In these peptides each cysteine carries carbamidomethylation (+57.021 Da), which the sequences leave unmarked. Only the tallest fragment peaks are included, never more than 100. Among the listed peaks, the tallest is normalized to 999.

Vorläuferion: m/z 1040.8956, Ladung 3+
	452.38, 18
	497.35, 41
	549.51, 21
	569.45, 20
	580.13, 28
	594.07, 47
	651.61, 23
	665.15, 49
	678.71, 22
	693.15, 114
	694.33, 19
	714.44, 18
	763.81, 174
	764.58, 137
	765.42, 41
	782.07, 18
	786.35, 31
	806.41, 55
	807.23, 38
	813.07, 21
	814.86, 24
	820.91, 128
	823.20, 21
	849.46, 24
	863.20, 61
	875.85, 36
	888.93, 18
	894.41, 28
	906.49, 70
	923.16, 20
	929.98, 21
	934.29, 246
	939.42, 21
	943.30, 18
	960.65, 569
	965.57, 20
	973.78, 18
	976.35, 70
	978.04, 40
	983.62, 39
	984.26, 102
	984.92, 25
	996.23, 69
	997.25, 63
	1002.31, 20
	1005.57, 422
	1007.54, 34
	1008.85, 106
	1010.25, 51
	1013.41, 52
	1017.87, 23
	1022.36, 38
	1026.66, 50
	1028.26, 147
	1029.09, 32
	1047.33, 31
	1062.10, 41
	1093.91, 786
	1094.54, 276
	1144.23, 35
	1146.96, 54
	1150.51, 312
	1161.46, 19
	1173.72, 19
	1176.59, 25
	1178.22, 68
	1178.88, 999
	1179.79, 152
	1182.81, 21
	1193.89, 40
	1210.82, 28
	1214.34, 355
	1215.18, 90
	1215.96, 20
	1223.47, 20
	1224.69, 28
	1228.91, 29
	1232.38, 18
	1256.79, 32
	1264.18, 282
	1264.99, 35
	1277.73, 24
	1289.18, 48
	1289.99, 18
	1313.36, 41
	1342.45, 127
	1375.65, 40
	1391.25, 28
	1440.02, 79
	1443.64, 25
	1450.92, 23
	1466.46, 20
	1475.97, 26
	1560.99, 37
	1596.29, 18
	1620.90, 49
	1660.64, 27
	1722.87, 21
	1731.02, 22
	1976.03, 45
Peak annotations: 594.07: b7, 693.15: b8, 694.33: b8 isotope, 820.91: b18-H2O^2+, 934.29: b11, 960.65: y27^3+, 984.26: y28^3+, 1028.26: y18-H2O^2+, 1047.33: b12, 1093.91: y19^2+, 1150.51: y20^2+, 1178.88: y21^2+, 1214.34: y22^2+, 1264.18: y23^2+, 1277.73: b26^2+, 1342.45: y25^2+, 1375.65: y11, 1440.02: y27^2+, 1660.64: y14
ID: VAAPVGVVAGIIPTTNPTSTTIFKAM[Oxidation]ICM[Oxidation]K
ID confidence: 0.98
Modified residues: oxidation on M26 and oxidation on M29; Molecular formula: C138H234N34O41S3; Theoretical neutral mass: 3119.6433 Da; Precursor mass error: +6.9 ppm; Explained intensity: 54%; Cleavages seen: 12 of 29; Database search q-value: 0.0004; Protein match: Aldehyde-alcohol dehydrogenase (C8U37_1337, A0A2T5I843); Taxon: Trichococcus patagoniensis

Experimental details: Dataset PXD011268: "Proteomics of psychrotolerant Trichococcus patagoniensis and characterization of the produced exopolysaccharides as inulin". Sampled organism(s): Trichococcus patagoniensis. Sample conditions: strain: DSM 18806T; material: cells; treatment: growth at 30 °C; extract: French press lysate, in-gel tryptic digest; fraction: gel slice a. The sample was digested using trypsin. Spectra were acquired by CID fragmentation; the instrument was LTQ Orbitrap. The fragment scans are low resolution (about ±0.5 m/z).